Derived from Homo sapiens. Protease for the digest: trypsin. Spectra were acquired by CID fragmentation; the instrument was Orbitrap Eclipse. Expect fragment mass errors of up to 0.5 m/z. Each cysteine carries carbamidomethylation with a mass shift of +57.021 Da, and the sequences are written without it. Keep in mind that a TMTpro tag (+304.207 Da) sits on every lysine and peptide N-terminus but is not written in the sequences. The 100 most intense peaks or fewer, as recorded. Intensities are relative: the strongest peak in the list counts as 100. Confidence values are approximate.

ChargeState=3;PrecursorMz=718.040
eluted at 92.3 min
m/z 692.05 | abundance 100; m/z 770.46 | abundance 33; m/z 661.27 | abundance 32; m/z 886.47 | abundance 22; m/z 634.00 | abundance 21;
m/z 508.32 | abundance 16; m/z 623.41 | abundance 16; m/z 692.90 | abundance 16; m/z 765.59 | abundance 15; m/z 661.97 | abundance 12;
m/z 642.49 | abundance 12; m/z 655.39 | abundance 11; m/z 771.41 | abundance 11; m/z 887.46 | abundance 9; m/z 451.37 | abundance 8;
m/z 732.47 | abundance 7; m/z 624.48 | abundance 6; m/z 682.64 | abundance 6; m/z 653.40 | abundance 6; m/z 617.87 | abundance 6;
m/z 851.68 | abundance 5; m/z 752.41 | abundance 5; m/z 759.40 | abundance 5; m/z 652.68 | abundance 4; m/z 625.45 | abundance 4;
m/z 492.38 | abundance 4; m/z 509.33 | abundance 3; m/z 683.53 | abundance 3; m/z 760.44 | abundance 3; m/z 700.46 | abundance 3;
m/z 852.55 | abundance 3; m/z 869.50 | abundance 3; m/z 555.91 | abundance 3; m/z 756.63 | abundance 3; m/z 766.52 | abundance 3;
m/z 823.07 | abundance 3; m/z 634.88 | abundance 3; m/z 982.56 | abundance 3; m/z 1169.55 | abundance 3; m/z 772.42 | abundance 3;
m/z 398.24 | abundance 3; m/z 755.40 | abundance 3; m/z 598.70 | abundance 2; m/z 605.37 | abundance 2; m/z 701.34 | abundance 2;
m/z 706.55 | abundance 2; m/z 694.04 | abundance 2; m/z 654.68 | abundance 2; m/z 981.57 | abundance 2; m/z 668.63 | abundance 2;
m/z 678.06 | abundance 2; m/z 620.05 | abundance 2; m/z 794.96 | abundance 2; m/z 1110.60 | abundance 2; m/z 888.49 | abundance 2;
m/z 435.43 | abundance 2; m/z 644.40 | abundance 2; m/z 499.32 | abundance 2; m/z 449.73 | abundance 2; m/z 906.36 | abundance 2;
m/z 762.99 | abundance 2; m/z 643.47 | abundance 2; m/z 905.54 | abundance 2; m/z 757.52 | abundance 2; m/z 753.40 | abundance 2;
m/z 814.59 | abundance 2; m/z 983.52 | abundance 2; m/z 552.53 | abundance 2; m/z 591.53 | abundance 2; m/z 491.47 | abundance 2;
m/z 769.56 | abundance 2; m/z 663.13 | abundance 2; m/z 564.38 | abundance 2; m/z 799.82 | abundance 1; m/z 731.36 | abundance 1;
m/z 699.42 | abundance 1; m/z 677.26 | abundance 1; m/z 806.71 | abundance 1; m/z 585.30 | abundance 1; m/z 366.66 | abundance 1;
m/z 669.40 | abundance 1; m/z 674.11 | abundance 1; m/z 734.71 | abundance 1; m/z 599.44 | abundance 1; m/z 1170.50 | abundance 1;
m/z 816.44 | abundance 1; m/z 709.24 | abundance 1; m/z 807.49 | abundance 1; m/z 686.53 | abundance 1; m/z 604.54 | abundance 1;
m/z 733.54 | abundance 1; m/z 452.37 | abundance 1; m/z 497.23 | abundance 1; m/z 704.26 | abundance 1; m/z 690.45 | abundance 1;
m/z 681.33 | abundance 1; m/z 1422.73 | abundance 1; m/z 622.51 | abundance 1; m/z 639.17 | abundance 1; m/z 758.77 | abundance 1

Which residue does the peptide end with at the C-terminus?
The residue is lysine (K).

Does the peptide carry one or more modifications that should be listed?
Modifications to report: none.

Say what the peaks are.
451.37 y(1), 508.32 y(2), 623.41 y(3), 770.46 y(4), 869.50 y(5), 634.00 y(8)²⁺, 755.40 b(4), 886.47 b(5), 1169.55 b(7), 642.49 b(8)²⁺, 692.05 b(9)²⁺, 765.59 b(10)²⁺, 823.07 b(11)²⁺, 605.37 y(3)-H2O, 752.41 y(4)-H2O, 452.37 y(1) 13C, 509.33 y(2) 13C, 624.48 y(3) 13C, 753.40 y(4)-H2O 13C, 771.41 y(4) 13C, 887.46 b(5) 13C, 1170.50 b(7) 13C

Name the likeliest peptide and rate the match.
{"TSDFMPWNVFDGK": "99%"}

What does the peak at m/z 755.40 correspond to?
The peak at m/z 755.40 comes from b(4), that is, the first 4 residues (TSDF), charge 1+.

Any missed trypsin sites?
No missed cleavages.

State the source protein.
Constitutive coactivator of peroxisome proliferator-activated receptor gamma (FAM120B, Q96EK7), residues 796 to 808.

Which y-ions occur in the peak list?
y1, y2, y3, y4, y5 and y8.